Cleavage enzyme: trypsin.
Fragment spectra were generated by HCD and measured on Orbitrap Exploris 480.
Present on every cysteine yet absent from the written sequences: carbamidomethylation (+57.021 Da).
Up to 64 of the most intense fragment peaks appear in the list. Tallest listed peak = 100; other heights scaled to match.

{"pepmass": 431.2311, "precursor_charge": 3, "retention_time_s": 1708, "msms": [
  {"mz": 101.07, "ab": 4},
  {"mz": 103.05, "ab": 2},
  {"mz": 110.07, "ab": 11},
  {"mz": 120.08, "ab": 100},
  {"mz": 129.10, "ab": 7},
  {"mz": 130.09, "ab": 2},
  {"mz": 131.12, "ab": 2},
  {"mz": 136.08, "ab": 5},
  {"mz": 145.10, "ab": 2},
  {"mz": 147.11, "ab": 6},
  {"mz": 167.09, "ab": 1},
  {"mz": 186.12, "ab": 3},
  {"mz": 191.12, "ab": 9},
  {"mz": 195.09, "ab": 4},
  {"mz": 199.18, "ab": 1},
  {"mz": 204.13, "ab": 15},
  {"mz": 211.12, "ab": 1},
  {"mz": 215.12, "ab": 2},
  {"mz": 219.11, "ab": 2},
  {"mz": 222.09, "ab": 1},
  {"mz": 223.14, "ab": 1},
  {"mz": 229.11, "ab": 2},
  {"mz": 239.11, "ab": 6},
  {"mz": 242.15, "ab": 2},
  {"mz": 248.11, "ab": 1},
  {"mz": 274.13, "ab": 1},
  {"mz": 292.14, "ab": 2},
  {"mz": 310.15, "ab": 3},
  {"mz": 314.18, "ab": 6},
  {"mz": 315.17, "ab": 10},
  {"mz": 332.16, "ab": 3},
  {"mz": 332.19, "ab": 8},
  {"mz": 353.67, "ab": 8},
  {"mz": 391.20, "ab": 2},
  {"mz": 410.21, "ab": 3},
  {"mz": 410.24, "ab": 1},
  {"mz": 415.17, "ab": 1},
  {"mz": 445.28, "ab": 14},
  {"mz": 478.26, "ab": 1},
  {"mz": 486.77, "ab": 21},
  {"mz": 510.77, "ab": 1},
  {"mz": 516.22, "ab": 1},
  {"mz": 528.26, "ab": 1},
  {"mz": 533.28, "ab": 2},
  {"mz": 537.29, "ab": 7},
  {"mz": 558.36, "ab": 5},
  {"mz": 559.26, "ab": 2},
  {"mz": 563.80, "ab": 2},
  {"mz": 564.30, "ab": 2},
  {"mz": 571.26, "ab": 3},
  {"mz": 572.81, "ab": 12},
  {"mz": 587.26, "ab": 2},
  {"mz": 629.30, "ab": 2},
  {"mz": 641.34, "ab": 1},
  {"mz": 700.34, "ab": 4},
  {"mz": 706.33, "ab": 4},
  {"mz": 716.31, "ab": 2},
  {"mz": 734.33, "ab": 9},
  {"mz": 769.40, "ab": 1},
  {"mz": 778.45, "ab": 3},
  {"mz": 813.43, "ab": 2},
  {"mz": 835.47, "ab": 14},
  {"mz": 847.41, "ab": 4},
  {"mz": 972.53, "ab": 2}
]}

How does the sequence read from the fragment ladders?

Precursor m/z 431.2311 at 3+ works out to 1290.671 Da neutral mass.

With water plus a proton (19.018) as the starting point, the y ladder from the C-terminus reads:
y1 147.11: +128.09 = K
y2 204.13: +57.02 = G
y3 332.19: +128.06 = Q
y4 445.28: +113.09 = L/I
y5 558.36: +113.08 = L/I
y7 778.45: +220.09 = a gap consistent with G + Y
y8 835.47: +57.02 = G
y9 972.53: +137.06 = H
Beyond the last y ion, up to the whole peptide (MH+): 319.15 = a gap consistent with R + Y

b series | from N-terminus | start H+ (1.007):
b2 219.11: +218.10 = a gap consistent with A + F
b(n) 571.26: +352.15 = an unread stretch
b(n) 734.33: +163.07 = Y
b(n) 847.41: +113.08 = L/I

Joining the ladders at b 219.11 and y 972.53: 101.05 = T
Joining the ladders at b 571.26 and y 778.45: 57.02 = G

That gives [218.10]THGGYLLQGK; these steps do not settle the rest. Leu and Ile weigh the same, so both are written L.

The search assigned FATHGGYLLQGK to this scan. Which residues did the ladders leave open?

FA weighs 218.106, for the gap of 218.10.
Whole peptide: calculated 1290.672 Da, measured 1290.671.

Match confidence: 99%
Peak labels:
ion	m/z
y(1)	147.11
y(2)	204.13
y(3)	332.19
y(4)	445.28
y(4) 2+	223.14
y(5)	558.36
y(7)	778.45
y(8)	835.47
y(9)	972.53
y(9) 2+	486.77
y(10) 2+	537.29
y(11) 2+	572.81
b(2)	219.11
b(4) 2+	229.11
b(6)	571.26
b(7)	734.33
b(8)	847.41
y(1)-H2O	129.10
y(1)-NH3	130.09
y(2)-H2O	186.12
y(3)-H2O	314.18
y(3)-NH3	315.17
y(9)-NH3 2+	478.26
y(11)-H2O 2+	563.80
b(7)-H2O	716.31
a(2)	191.12
a(7)	706.33
HG-CO internal	167.09
HG internal	195.09
TH-CO internal	211.12
TH internal	239.11
LQ internal	242.15
ATH-H2O internal	292.14
ATH internal	310.15
GGYL internal	391.20
HGGY internal	415.17
Q immonium	101.07
H immonium	110.07
F immonium	120.08
Y immonium	136.08
y(11)-H2O 2+ 13C	564.30